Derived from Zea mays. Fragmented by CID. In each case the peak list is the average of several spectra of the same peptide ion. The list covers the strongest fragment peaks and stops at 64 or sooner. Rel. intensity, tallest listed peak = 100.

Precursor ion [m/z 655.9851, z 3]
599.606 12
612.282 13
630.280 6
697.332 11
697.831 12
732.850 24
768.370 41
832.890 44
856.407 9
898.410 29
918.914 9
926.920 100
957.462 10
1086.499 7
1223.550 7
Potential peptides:
#1 IGMEAAGIHETTYNSIMK, probability 99%
Modified residues: none; Elemental formula: C84H136N22O28S2; Explained intensity: 94%; Cleavages seen: 11 of 17; Stretches of unproven order: T12-K18
Ions assigned: 856.407 (y7), 957.462 (y8), 1086.499 (y9), 1223.550 (y10), 612.282 (y10²⁺), 697.332 (y12²⁺), 732.850 (y13²⁺), 768.370 (y14²⁺), 832.890 (y15²⁺), 898.410 (y16²⁺), 926.920 (y17²⁺), 630.280 (b7), 697.831 (y12²⁺ M+1)